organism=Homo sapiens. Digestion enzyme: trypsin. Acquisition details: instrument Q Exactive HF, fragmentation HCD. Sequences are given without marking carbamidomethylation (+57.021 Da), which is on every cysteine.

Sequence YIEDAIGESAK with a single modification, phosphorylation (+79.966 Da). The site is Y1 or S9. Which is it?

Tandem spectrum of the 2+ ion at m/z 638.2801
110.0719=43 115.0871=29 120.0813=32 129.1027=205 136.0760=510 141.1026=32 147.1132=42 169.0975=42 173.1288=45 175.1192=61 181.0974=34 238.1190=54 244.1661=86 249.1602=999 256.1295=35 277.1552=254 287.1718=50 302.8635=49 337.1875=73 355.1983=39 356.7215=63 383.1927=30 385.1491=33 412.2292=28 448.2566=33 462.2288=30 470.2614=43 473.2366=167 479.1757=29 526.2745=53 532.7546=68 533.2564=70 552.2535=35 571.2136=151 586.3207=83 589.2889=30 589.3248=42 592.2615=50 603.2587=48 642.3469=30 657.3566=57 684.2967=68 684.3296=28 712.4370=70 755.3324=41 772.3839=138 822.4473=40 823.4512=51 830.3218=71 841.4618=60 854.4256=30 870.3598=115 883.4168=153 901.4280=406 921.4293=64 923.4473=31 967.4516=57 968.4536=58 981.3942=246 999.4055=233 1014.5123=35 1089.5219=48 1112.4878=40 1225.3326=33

The modified residue is S9: YIEDAIGES(ph)AK. Ion(s) b2 at 277.1552, y5 at 571.2136 and y9 at 999.4055: match for S9, no match for Y1.

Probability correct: 99%
Peak annotations:
- 129.1027: y1-H2O
- 136.0760: imm Y
- 147.1132: y1
- 249.1602: a2
- 277.1552: b2
- 287.1718: y3-H3PO4
- 385.1491: y3
- 473.2366: y5-H3PO4
- 571.2136: y5
- 586.3207: y6-H3PO4
- 589.2889: precursor-H3PO4++
- 592.2615: b5
- 657.3566: y7-H3PO4
- 684.2967: y6
- 755.3324: y7
- 772.3839: y8-H3PO4
- 870.3598: y8
- 901.4280: y9-H3PO4
- 981.3942: y9-H2O
- 999.4055: y9
- 1014.5123: y10-H3PO4
- 1112.4878: y10